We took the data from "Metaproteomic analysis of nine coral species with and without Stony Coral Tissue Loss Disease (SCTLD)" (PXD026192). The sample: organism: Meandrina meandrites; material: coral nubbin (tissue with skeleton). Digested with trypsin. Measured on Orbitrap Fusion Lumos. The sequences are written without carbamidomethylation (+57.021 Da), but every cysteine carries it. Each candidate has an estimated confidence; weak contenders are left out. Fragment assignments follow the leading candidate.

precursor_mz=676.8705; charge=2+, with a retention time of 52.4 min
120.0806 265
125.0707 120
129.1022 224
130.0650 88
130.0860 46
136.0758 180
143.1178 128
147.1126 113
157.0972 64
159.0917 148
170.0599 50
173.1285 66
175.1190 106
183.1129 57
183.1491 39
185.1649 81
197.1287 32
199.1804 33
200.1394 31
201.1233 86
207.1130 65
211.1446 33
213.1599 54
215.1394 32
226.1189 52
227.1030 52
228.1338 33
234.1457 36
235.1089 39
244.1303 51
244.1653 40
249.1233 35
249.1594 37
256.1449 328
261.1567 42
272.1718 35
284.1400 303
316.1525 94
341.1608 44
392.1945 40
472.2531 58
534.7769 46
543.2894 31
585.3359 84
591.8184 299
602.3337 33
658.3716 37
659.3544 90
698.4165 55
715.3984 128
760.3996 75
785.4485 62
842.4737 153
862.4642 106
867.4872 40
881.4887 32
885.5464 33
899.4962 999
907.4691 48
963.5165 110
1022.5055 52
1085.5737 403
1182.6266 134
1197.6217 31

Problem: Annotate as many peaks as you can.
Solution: 316.1525 is y3+ +PEA, 472.2531 is y4+ +R, 585.3359 is y5+ +L, 698.4165 is y6+ +L, 785.4485 is y7+ +S, 842.4737 is y8+ +G, 899.4962 is y9+ +G, 1085.5737 is y10+ +W, 543.2894 is y10++, 1182.6266 is y11+ +P, 591.8184 is y11++, 881.4887 is b9+, 534.7769 is y10-NH3++, 143.1178 is a2+, 173.1285 is SL-CO internal, 183.1129 is SL-H2O internal, 183.1491 is IP-CO internal, 201.1233 is SL internal, 211.1446 is IP internal, 227.1030 is PE internal, 256.1449 is PW-CO internal, 284.1400 is PW internal, 341.1608 is PWG internal, 159.0917 is Imm-W

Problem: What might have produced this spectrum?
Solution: GIPWGGSLLRPEA
P(correct): 99%

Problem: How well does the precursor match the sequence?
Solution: Expected m/z 676.8697; deviation +1.2 ppm.

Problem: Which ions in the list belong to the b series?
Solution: b9.

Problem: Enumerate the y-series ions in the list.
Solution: y3, y4, y5, y6, y7, y8, y9, y10 and y11.